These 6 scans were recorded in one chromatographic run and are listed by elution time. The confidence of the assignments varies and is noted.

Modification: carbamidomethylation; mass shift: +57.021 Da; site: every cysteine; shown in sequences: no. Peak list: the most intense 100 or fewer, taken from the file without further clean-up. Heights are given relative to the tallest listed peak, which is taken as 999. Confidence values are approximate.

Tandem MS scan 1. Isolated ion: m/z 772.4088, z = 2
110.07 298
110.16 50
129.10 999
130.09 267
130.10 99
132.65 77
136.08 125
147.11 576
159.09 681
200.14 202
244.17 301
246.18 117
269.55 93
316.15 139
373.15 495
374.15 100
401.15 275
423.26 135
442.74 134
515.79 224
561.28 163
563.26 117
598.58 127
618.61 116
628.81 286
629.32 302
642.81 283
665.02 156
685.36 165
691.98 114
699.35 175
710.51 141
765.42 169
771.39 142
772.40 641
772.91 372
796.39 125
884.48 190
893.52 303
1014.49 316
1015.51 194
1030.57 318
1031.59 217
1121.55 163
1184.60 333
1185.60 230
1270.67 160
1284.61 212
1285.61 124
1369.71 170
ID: [Formyl]-EGWLHKRGEYIK
Estimated probability: 0.85
Lower-ranked matches: another sequence or form (0.15)
Fragment assignments: 147.11 (y1); 423.26 (y3); 893.52 (y7); 1030.57 (y8); 515.79 (y8²⁺); 401.15 (b3); 1121.55 (b9); 561.28 (b9²⁺); 1284.61 (b10); 642.81 (b10²⁺); 699.35 (b11²⁺); 129.10 (y1-H2O); 130.09 (y1-NH3); 373.15 (a3); 772.40 (prec²⁺); 110.07 (imm. H); 136.08 (imm. Y); 159.09 (imm. W); 130.10 (y1-H2O+i); 772.91 (prec²⁺+i)

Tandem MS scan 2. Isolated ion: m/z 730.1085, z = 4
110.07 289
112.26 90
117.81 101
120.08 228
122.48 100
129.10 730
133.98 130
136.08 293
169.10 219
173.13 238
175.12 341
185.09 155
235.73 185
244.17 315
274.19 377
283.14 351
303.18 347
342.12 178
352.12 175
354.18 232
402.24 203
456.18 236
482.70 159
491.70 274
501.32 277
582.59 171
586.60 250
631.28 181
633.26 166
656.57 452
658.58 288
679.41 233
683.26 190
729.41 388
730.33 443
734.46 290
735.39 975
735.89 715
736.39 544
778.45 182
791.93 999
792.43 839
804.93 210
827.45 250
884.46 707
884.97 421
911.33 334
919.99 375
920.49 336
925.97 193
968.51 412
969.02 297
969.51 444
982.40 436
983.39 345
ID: TM[Oxidation]HCHLDAPANAISVCRD[Dehydrated]AAQVVVAGR
Estimated probability: 0.30
Lower-ranked matches: TM[Oxidation]HCHLDAPANAIS[Dehydrated]VCRDAAQVVVAGR (0.05); another sequence or form (0.65)
Too few site-determining ions to place the modification firmly.
Fragment assignments under the best match: 175.12 (y1); 303.18 (y3); 402.24 (y4); 501.32 (y5); 735.39 (y14²⁺); 791.93 (y15²⁺); 827.45 (y16²⁺); 884.46 (y17²⁺); 919.99 (y18²⁺); 968.51 (y19²⁺); 342.12 (b5²⁺); 911.33 (b7); 456.18 (b7²⁺); 982.40 (b8); 491.70 (b8²⁺); 185.09 (b2-CH4SO); 482.70 (b8-H2O²⁺); 169.10 (internal AP); 283.14 (internal PAN); 354.18 (internal APAN); 110.07 (imm. H); 735.89 (y14²⁺+i); 792.43 (y15²⁺+i); 920.49 (y18²⁺+i); 969.02 (y19²⁺+i); 983.39 (b8+i)

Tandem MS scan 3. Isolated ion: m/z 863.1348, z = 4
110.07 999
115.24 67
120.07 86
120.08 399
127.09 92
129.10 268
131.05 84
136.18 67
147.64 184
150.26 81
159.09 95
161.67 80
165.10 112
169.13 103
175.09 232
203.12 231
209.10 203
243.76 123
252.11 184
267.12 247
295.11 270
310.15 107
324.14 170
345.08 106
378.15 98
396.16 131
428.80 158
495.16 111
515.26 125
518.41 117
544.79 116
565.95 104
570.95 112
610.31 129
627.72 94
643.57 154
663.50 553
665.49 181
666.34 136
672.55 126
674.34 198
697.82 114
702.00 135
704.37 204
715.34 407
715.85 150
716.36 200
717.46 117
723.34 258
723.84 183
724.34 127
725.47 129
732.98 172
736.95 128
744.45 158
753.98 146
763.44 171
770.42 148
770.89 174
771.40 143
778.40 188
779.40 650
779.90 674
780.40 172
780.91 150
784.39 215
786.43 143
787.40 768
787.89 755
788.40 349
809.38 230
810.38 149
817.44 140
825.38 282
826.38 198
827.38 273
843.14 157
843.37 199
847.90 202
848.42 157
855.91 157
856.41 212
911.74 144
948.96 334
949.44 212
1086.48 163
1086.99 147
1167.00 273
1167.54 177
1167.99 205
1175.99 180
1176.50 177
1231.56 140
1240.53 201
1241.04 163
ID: M[Oxidation]FTAHNGPVFCCDWHPEDRGW[Oxidation]LATGGRDK
Estimated probability: 0.30
Lower-ranked matches: another sequence or form (0.70)
Fragment assignments: 159.09 (y4³⁺); 704.37 (y7); 817.44 (y8); 674.34 (y12²⁺); 787.40 (y14²⁺); 855.91 (y15²⁺); 570.95 (y15³⁺); 948.96 (y16²⁺); 1086.48 (y18²⁺); 295.11 (b2); 396.16 (b3); 129.10 (y1-H2O); 515.26 (y5-NH3); 378.15 (b3-H2O); 267.12 (a2); 310.15 (internal TAH); 110.07 (imm. H); 120.08 (imm. F); 787.89 (y14²⁺+i); 788.40 (y14²⁺+2i); 856.41 (y15²⁺+i)

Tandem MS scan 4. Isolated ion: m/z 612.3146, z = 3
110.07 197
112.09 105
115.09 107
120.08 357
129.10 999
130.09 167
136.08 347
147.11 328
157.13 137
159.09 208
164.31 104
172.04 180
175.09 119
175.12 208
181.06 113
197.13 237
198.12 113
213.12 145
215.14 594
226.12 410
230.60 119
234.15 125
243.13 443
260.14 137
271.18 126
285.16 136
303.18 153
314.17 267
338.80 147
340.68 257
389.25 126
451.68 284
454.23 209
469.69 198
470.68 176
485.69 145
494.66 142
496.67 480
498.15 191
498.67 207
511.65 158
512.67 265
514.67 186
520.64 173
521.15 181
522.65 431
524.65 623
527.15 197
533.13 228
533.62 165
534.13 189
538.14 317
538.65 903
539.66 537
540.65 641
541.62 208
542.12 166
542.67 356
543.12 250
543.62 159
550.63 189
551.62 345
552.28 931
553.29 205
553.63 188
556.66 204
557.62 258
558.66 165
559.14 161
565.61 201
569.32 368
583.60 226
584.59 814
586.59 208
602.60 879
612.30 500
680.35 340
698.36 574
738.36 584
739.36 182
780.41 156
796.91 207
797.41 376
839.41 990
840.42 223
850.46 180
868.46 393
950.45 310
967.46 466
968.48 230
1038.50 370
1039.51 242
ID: ELGRNQVAQTWTM[Dioxidation]LR
Estimated probability: 0.85
Lower-ranked matches: another sequence or form (0.15)
Fragment assignments: 175.12 (y1); 226.12 (y3²⁺); 552.28 (y4); 738.36 (y5); 839.41 (y6); 967.46 (y7); 1038.50 (y8); 796.91 (y13²⁺); 243.13 (b2); 698.36 (b6); 868.46 (b8); 271.18 (y2-NH3); 950.45 (y7-NH3); 680.35 (b6-H2O); 340.68 (b6-H2O²⁺); 780.41 (b7-NH3); 850.46 (b8-H2O); 215.14 (a2); 112.09 (imm. R-NH3); 159.09 (imm. W); 553.29 (y4+i); 739.36 (y5+i); 797.41 (y13²⁺+i); 840.42 (y6+i); 1039.51 (y8+i)

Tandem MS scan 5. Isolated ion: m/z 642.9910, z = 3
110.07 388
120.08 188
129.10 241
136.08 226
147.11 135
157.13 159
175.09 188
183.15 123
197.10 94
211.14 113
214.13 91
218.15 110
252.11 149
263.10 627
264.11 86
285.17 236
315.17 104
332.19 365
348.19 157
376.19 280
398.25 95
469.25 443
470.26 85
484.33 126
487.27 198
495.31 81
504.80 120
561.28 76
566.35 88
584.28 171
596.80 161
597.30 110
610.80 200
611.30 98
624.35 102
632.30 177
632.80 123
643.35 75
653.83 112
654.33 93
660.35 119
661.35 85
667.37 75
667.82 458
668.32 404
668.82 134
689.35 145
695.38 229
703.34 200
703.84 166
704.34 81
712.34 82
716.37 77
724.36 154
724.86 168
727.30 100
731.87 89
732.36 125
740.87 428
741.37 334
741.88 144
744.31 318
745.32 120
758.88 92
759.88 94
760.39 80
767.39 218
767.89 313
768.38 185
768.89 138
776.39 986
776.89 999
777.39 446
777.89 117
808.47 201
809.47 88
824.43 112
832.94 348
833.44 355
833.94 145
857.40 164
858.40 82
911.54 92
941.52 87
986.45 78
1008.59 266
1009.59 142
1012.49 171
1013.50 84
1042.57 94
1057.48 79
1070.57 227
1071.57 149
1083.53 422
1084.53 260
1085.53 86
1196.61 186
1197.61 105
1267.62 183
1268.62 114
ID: [Formyl]-YALAGRPLAELCDHNAK
Estimated probability: 0.80
Lower-ranked matches: another sequence or form (0.20)
Fragment assignments: 147.11 (y1); 218.15 (y2); 332.19 (y3); 469.25 (y4); 584.28 (y5); 744.31 (y6); 857.40 (y7); 986.45 (y8); 1057.48 (y9); 1267.62 (y11); 740.87 (y13²⁺); 776.39 (y14²⁺); 832.94 (y15²⁺); 263.10 (b2); 376.19 (b3); 660.35 (b6); 941.52 (b9); 1070.57 (b10); 129.10 (y1-H2O); 315.17 (y3-NH3); 731.87 (y13-H2O²⁺); 732.36 (y13-NH3²⁺); 767.39 (y14-H2O²⁺); 767.89 (y14-NH3²⁺); 824.43 (y15-NH3²⁺); 348.19 (a3); 1042.57 (a10); 183.15 (internal PL-CO); 211.14 (internal PL); 214.13 (internal GR); 252.11 (internal HN); 285.17 (internal AGR); 398.25 (internal LAGR); 110.07 (imm. H); 136.08 (imm. Y); 264.11 (b2+i); 470.26 (y4+i); 661.35 (b6+i); 741.37 (y13²⁺+i); 741.88 (y13²⁺+2i); 745.32 (y6+i); 768.38 (y14-NH3²⁺+i); 768.89 (y14-NH3²⁺+2i); 776.89 (y14²⁺+i); 777.39 (y14²⁺+2i); 777.89 (y14²⁺+3i); 833.44 (y15²⁺+i); 833.94 (y15²⁺+2i); 858.40 (y7+i); 1071.57 (b10+i); 1268.62 (y11+i)

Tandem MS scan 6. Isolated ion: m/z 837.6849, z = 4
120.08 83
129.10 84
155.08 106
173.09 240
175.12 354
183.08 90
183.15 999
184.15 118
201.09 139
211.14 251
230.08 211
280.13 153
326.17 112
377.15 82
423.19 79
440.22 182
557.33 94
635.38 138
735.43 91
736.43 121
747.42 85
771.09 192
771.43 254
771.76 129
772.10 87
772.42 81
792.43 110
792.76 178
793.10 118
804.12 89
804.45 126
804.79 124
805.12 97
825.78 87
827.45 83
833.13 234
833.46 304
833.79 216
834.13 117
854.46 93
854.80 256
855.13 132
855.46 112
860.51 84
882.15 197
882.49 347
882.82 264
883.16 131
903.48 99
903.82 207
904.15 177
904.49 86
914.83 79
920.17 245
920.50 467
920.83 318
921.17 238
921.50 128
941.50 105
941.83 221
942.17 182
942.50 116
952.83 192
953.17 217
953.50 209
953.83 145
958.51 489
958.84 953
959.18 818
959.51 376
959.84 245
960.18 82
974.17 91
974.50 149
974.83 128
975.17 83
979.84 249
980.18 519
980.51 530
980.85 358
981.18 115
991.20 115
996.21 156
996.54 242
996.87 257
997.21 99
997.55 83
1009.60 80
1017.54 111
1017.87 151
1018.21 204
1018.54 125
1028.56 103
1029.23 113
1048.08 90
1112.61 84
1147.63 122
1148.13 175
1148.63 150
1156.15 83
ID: EAPLN[Deamidated]NFSVAQCQLM[Oxidation]KTERPRPNTFIIR
Estimated probability: 0.30
Lower-ranked matches: EAPLNN[Deamidated]FSVAQCQLM[Oxidation]KTERPRPNTFIIR (0.25); EAPLNNFSVAQCQLM[Oxidation]KTERPRPNTFIIR isolated at M+1 (0.25); EAPLNNFSVAQ[Deamidated]CQLM[Oxidation]KTERPRPNTFIIR (0.05); another sequence or form (0.15)
The extra dalton could be deamidation or an isotope peak.
Fragment assignments under the best match: 175.12 (y1); 860.51 (y7); 557.33 (y9²⁺); 635.38 (y10²⁺); 792.43 (y19³⁺); 854.46 (y21³⁺); 903.48 (y22³⁺); 941.50 (y23³⁺); 979.84 (y24³⁺); 1017.54 (y25³⁺); 201.09 (b2); 183.08 (b2-H2O); 280.13 (b3-H2O); 173.09 (a2); 120.08 (imm. F); 792.76 (y19³⁺+i); 793.10 (y19³⁺+2i); 854.80 (y21³⁺+i); 855.13 (y21³⁺+2i); 855.46 (y21³⁺+3i); 903.82 (y22³⁺+i); 904.15 (y22³⁺+2i); 941.83 (y23³⁺+i); 942.17 (y23³⁺+2i); 942.50 (y23³⁺+3i); 980.18 (y24³⁺+i); 980.51 (y24³⁺+2i); 980.85 (y24³⁺+3i); 1017.87 (y25³⁺+i); 1018.21 (y25³⁺+2i); 1018.54 (y25³⁺+3i)

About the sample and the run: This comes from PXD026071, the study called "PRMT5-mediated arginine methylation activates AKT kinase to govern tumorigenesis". Origin (species): Homo sapiens. HA-AKT1 immunoprecipitated from transfected HEK293T cells, SDS-PAGE band excised, trypsin digested; EASY nLC 1200, C18 50 cm column, 180 min gradient; Orbitrap Fusion Lumos DDA with HCD; MaxQuant search. The peptides result from digestion with trypsin. Acquisition: HCD on Orbitrap Fusion Lumos.